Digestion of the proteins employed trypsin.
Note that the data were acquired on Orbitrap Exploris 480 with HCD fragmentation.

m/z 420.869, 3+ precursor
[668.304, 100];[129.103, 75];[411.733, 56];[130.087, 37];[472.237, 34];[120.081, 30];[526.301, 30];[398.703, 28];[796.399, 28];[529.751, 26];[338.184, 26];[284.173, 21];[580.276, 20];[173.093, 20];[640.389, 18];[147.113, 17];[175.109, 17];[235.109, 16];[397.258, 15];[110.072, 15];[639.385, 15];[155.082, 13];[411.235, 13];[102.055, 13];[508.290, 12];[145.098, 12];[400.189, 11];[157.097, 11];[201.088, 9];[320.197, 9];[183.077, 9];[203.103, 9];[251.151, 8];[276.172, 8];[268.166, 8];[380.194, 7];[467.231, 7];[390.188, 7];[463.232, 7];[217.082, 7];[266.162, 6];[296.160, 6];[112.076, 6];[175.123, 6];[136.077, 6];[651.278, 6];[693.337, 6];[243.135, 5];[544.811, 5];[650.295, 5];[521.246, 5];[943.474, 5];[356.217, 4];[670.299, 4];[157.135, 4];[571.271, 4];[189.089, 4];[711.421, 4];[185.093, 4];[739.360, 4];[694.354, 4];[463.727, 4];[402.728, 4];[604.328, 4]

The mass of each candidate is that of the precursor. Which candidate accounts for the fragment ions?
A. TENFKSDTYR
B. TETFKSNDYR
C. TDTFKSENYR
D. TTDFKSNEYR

Option D: TTDFKSNEYR.

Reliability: confident, 99%
Fragment matches: 175.123 = y1+, 338.184 = y2+, 467.231 = y3+, 668.304 = y5+, 796.399 = y6+, 398.703 = y6++, 943.474 = y7+, 472.237 = y7++, 529.751 = y8++, 580.276 = y9++, 203.103 = b2+, 650.295 = y5-H2O+, 651.278 = y5-NH3+, 390.188 = y6-NH3++, 463.232 = y7-H2O++, 463.727 = y7-NH3++, 571.271 = y9-H2O++, 185.093 = b2-H2O+, 175.109 = a2+, 102.055 = imm E, 120.081 = imm F, 136.077 = imm Y